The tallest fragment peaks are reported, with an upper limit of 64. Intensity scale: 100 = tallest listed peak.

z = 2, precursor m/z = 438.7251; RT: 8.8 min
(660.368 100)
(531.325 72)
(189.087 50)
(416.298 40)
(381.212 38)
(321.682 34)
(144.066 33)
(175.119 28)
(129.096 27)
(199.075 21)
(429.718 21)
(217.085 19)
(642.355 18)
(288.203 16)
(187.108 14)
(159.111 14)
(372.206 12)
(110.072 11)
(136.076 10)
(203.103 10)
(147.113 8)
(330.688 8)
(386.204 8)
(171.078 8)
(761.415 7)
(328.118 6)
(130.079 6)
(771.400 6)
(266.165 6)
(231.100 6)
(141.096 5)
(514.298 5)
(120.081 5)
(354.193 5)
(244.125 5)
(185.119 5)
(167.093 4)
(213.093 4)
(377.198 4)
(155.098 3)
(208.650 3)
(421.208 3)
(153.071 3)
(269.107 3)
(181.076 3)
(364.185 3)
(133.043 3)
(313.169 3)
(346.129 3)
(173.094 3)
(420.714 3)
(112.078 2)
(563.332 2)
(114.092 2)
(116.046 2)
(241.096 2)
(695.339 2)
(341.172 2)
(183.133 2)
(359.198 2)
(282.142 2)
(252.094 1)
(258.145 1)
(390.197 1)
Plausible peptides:
1. DTEDKLR (confidence 0.99)
PTMs: none
Monoisotopic mass: 875.4349 Da
Mass error: +0.9 ppm
Cleavages seen: 6 of 6
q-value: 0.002
Neutral mass: 875.436 Da
Identified fragments:
660.368: y5
531.325: y4
189.087: a2
416.298: y3
381.212: y6++
321.682: y5-H2O++
175.119: y1
199.075: b2-H2O
429.718: p-H2O++
217.085: b2
642.355: y5-H2O
288.203: y2
372.206: y6-H2O++
203.103: internal TE-CO
330.688: y5++
761.415: y6
266.165: y4++
231.100: internal TE
514.298: y4-NH3
346.129: b3

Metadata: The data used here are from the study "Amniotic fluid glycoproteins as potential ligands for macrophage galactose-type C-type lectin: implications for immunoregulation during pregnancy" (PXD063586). The sample was prepared from Homo sapiens. Conditions of this sample: material: amniotic fluid. Digested with trypsin. Instrument of acquisition: Orbitrap Exploris 480.